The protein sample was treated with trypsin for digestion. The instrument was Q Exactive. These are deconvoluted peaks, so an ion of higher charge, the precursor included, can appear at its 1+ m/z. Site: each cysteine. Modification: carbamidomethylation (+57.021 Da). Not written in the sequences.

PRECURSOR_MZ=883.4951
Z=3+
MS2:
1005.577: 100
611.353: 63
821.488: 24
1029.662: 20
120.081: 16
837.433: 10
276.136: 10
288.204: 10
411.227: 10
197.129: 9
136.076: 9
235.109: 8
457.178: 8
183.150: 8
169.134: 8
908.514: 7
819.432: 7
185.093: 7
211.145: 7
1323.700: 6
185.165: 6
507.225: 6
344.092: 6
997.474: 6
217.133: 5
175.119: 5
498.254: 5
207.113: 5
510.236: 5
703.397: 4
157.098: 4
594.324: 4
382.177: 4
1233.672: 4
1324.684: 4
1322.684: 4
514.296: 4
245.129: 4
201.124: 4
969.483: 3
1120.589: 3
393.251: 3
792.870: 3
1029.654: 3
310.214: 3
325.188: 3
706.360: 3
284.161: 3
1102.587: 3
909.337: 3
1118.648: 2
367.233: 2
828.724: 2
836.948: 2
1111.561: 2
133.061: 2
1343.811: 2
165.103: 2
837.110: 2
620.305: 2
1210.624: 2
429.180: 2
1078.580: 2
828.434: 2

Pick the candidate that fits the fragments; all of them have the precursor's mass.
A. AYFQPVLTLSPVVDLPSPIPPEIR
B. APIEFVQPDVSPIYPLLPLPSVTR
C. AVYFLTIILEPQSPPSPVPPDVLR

Answer: A

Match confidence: 99%
Marked peaks: 120.081 -> imm. F; 136.076 -> imm. Y; 157.098 -> SP-CO internal; 169.134 -> PV-CO internal; 175.119 -> y1; 183.150 -> LP-CO internal; 185.093 -> SP internal; 197.129 -> PV internal; 201.124 -> LS internal; 207.113 -> a2; 211.145 -> LP internal; 235.109 -> b2; 276.136 -> FQ internal; 284.161 -> SPV internal; 288.204 -> y2; 310.214 -> PVL internal; 325.188 -> QPV internal; 382.177 -> b3; 411.227 -> PVVD internal; 510.236 -> b4; 514.296 -> y4; 594.324 -> y5-NH3; 611.353 -> y5; 706.360 -> b6; 819.432 -> b7; 821.488 -> y7; 908.514 -> y8; 1005.577 -> y9; 1102.587 -> b10-H2O; 1118.648 -> y10; 1233.672 -> y11